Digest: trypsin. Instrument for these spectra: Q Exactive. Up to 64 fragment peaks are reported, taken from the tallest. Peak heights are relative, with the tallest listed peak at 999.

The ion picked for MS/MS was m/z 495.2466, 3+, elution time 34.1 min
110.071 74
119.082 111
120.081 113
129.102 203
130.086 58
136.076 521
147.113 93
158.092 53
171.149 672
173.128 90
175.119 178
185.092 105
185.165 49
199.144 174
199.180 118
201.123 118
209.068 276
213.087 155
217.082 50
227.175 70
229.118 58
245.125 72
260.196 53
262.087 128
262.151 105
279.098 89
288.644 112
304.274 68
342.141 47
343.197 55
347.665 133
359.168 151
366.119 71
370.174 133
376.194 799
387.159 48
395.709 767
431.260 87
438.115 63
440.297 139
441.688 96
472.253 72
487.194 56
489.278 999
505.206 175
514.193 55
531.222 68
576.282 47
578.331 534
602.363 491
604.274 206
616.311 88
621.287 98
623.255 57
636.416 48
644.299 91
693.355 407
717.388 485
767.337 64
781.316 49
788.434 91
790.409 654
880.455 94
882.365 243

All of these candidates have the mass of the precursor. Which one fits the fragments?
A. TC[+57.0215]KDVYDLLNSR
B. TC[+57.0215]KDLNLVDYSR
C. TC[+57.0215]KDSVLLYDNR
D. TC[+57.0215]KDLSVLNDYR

Best fit: A
b and y ions matched in the spectrum: 13 for A, 4 for B, 3 for C and 3 for D.

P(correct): 99%
Annotation:
y1: 175.119
y2: 262.151
y3: 376.194
y4: 489.278
y5: 602.363
y6: 717.388
y7: 880.455
b2: 262.087
b4: 505.206
b5: 604.274
b6: 767.337
b7: 882.365
b7²⁺: 441.688
y1-NH3: 158.092
y2-NH3: 245.125
y3-NH3: 359.168
y4-NH3: 472.253
b4-H2O: 487.194
a5: 576.282
int. LL-CO: 199.180
int. DL-CO: 201.123
int. LL: 227.175
int. DL: 229.118
int. YD: 279.098
int. KDV: 343.197
Imm-Y: 136.076